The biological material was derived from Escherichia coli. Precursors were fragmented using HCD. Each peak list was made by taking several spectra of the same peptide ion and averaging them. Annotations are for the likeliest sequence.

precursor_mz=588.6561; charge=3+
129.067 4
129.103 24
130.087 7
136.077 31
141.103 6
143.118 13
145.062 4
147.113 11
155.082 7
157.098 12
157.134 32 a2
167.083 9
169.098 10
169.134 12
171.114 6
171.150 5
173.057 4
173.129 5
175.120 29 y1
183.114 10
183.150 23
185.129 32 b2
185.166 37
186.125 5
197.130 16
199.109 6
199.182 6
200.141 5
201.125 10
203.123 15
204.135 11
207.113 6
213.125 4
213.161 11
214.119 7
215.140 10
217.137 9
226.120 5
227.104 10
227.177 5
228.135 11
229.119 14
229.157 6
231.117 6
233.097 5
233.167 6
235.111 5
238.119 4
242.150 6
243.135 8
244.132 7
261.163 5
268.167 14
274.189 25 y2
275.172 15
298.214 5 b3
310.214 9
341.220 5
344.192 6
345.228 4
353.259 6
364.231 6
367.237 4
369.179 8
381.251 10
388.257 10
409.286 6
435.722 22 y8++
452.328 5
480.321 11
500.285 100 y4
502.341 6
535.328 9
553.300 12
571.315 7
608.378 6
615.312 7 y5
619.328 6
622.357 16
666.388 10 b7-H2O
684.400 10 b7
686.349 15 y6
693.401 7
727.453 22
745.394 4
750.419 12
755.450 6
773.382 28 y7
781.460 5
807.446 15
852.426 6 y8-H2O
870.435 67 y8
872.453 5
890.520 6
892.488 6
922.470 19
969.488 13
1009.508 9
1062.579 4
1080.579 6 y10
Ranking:
- ALLEGLSPLPSADPEVR - firm
Elemental formula: C78H130N20O26
Explained intensity: 33%
Protein match: tRNA dimethylallyltransferase (miaA, P16384)
Taxon: Escherichia coli
Residues whose order the peaks leave open: A1-L2, E4-S7, P8-L9, P14-E15